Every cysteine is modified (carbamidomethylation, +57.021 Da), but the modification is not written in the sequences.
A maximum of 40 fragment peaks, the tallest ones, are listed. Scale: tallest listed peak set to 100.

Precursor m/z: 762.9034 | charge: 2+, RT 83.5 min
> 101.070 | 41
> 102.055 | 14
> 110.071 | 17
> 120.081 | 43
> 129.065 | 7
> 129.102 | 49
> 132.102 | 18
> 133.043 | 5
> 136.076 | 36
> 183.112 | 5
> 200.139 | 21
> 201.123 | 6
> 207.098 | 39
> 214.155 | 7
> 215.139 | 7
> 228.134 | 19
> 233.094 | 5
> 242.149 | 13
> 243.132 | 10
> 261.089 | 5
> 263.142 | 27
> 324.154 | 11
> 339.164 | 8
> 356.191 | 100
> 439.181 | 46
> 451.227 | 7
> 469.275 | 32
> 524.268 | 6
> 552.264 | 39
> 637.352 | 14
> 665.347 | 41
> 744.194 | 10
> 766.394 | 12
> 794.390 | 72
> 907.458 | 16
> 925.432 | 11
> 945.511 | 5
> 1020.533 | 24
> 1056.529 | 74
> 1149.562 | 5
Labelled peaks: 101.070 immonium Q, 102.055 immonium E, 132.102 y1+, 200.139 a2+, 228.134 b2+, 263.142 y2+, 324.154 internal PPE, 339.164 b3-NH3+, 356.191 b3+, 439.181 internal PPED, 469.275 b4+, 552.264 internal PPEDL, 665.347 internal PPEDLI, 907.458 b8+, 1020.533 b9+, 1056.529 y9+
Top candidate: NLQIPPEDLIEML
Conf.: 99%
Next best: none found
Elemental formula: C68H113N15O22S
Calculated mass: 1523.7905 Da
Precursor error: +1.1 ppm
Backbone bonds with an ion: 7 of 12
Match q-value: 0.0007
Measured neutral mass: 1523.792 Da

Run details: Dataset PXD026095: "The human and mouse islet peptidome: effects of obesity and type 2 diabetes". Species listed for the study: Homo sapiens and Mus musculus. The peptides under study were measured in the absence of a protease digestion step. MS used: Q Exactive.